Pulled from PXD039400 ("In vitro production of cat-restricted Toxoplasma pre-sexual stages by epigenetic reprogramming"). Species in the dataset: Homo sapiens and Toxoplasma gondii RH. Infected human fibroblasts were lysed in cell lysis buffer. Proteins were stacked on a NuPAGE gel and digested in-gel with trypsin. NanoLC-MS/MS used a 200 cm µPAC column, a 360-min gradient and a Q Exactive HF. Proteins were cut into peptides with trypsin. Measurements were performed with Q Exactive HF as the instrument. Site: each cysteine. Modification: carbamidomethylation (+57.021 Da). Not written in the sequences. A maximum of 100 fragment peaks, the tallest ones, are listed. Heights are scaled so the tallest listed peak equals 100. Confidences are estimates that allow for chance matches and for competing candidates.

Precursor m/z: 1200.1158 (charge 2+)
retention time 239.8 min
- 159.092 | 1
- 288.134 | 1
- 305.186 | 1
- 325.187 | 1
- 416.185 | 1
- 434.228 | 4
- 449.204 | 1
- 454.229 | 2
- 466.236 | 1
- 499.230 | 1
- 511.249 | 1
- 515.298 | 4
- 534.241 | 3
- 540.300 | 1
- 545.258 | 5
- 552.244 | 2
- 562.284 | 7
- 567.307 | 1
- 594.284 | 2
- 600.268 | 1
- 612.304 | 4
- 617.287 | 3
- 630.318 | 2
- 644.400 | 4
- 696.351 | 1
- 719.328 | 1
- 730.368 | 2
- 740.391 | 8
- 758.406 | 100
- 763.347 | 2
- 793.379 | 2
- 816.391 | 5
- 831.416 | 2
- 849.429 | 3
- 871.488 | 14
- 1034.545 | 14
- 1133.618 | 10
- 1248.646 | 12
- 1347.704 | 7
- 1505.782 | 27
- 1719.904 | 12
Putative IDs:
- YTWTQTLGTVDVYIPVQEGTK, very high
PTMs: none
Elemental formula: C110H167N25O35
Bonds covered: 12 of 20
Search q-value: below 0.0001
Precursor neutral mass: 2398.217 Da
Stretches of unproven order: Y1-T4, T6-L7, G8-T9, P15-V16, G19-K21
Matched peaks: y3 305.19, y4 434.23, y5 562.28, y7 758.41, y8 871.49, y9 1034.55, y10 1133.62, y10++ 567.31, y11 1248.65, y12 1347.70, y14 1505.78, y16 1719.90, b4 552.24, y5-NH3 545.26, y7-H2O 740.39, b4-H2O 534.24, b6-H2O 763.35, TW internal 288.13, PVQ internal 325.19, PVQE internal 454.23, PVQEG internal 511.25, immonium W 159.09